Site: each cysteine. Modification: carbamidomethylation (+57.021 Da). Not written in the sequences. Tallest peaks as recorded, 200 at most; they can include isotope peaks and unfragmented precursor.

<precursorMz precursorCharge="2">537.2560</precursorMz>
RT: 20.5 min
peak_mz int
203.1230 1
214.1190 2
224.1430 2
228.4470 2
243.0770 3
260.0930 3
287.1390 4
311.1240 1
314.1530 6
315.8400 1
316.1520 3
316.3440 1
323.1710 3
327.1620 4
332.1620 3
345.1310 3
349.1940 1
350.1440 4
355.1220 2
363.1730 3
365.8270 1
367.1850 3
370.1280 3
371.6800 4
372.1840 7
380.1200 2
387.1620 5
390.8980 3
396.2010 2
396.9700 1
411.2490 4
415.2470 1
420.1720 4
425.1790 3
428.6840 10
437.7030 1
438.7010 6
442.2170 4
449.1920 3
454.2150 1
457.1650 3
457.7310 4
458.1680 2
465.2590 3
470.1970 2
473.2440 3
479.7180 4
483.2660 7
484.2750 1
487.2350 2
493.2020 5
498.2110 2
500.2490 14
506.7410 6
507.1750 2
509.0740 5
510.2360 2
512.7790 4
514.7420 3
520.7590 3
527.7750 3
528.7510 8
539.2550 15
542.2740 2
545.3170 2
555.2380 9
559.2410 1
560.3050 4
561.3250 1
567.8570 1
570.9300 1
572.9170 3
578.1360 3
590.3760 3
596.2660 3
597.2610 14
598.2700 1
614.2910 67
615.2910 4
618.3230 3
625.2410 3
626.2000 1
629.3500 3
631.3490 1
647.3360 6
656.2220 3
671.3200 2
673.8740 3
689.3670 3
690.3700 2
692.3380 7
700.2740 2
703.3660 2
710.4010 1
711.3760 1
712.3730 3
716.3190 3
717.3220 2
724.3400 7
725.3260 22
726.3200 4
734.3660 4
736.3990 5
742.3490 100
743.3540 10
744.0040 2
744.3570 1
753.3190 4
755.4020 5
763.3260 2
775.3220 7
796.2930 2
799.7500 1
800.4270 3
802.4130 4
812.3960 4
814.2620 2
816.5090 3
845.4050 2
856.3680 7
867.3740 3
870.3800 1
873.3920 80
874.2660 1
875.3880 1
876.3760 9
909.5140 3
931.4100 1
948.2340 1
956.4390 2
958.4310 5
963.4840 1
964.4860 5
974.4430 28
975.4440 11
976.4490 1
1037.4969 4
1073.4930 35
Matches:
#1 VTMQNLN[Ammonia-loss]DR (0.70)
Observed mass: 1072.497 Da
Matched peaks:
314.15: b3-H2O
332.16: b3
371.68: y6 2+
387.16: y3
428.68: y7-NH3 2+
442.22: b4-H2O
487.24: internal MQNL
500.25: y4
528.75: precursor-NH3 2+
597.26: y5-NH3
598.27: y5-NH3 isotope
614.29: y5
615.29: y5 isotope
724.34: y6-H2O
725.33: y6-NH3
742.35: y6
743.35: y6 isotope
744.36: y6 2nd isotope
856.37: y7-NH3
873.39: y7
956.44: y8-H2O
974.44: y8
975.44: y8 isotope
976.45: y8 2nd isotope

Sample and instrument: This one is from Flavobacterium johnsoniae. Protein digestion was performed with trypsin. Data acquired on timsTOF Pro.